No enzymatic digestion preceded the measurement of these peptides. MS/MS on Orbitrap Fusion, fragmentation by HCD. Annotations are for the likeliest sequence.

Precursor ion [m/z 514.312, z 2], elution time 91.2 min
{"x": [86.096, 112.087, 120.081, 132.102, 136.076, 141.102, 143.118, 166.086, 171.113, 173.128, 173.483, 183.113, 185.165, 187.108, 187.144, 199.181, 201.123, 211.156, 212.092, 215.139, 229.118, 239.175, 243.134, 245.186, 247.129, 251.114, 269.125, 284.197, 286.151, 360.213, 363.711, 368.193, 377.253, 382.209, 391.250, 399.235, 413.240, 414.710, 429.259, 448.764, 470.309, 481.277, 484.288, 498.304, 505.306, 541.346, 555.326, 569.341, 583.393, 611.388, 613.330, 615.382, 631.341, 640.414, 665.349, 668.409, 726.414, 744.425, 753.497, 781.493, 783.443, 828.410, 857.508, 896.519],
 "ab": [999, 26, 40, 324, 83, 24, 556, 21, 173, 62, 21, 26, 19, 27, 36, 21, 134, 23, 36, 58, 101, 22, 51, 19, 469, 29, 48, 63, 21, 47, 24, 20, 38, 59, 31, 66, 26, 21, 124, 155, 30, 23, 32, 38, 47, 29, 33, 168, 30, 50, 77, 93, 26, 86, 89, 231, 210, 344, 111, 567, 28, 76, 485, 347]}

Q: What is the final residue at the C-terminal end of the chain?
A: Leucine or isoleucine (L/I)

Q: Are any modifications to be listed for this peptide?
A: No modifications to list.

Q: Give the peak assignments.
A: y1 (132.10); y2 (247.13); y3 (360.21); y5 (615.38); y6 (744.43); y7 (857.51); y7²⁺ (429.26); b2 (171.11); b3 (284.20); b4 (413.24); b5 (569.34); b6 (668.41); b7 (781.49); b7²⁺ (391.25); b8 (896.52); b8²⁺ (448.76); y2-H2O (229.12); y6-H2O (726.41); y6-H2O²⁺ (363.71); a2 (143.12); a5 (541.35); a6 (640.41); a7 (753.50); precursor-H2O²⁺ (505.31); internal LE-CO (215.14); internal LE (243.13); internal ER (286.15); internal LER (399.24); internal RVID (484.29); internal LERV (498.30); imm. L/I (86.10); imm. R-NH3 (112.09)

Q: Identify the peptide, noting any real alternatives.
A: GLLERVIDL
Estimated confidence: 99%

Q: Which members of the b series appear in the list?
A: b2, b3, b4, b5, b6, b7 and b8.

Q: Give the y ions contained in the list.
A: y1, y2, y3, y5, y6 and y7.

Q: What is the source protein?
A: Ataxin-10 (ATXN10, Q9UBB4), residues 328 to 336.

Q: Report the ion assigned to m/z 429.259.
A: Peak at m/z 429.259, assigned y7²⁺: the last 7 residues (LERVIDL), charge 2+.